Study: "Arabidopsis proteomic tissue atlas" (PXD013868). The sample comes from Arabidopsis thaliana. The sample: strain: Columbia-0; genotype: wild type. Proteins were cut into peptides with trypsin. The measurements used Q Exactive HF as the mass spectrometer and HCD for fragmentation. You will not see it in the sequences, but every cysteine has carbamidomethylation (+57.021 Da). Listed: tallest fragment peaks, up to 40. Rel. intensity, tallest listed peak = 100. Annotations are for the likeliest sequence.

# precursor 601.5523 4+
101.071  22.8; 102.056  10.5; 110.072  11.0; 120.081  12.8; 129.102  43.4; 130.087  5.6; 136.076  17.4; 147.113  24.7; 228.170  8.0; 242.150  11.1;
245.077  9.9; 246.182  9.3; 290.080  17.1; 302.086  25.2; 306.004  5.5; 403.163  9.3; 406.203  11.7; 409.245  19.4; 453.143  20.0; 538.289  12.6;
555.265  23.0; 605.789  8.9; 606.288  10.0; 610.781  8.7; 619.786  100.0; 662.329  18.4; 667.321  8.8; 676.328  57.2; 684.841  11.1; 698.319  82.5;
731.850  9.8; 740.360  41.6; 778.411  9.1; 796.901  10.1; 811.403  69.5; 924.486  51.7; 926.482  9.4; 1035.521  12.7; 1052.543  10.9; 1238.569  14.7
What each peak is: 147.113 is y1 | 246.182 is y2 | 409.245 is y3 | 538.289 is y4 | 698.319 is y5 | 811.403 is y6 | 406.203 is y6(2+) | 924.486 is y7 | 1052.543 is y8 | 228.170 is b2 | 778.411 is b7 | 555.265 is b10(2+) | 1238.569 is b11 | 619.786 is b11(2+) | 676.328 is b12(2+) | 740.360 is b13(2+) | 796.901 is b14(2+) | 129.102 is y1-H2O | 130.087 is y1-NH3 | 1035.521 is y8-NH3 | 610.781 is b11-H2O(2+) | 667.321 is b12-H2O(2+) | 731.850 is b13-NH3(2+) | 242.150 is int. LQ | 245.077 is int. ED | 290.080 is int. CE | 403.163 is int. LCE | 453.143 is int. CEY | 101.071 is imm. Q | 102.056 is imm. E | 110.072 is imm. H | 136.076 is imm. Y
Top hit: VKDGQHLSEDELQLLCEYVK
P(correct): 0.99
PTMs: only the fixed ones | Formula: C104H167N27O36S | Calculated monoisotopic mass: 2402.1788 Da | Precursor error: +0.5 ppm | Backbone bonds with an ion: 12 of 19 | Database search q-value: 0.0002 | Observed mass: 2402.180 Da | Order not fixed by the main ion series: V1-K2, D3-L7, S8-D10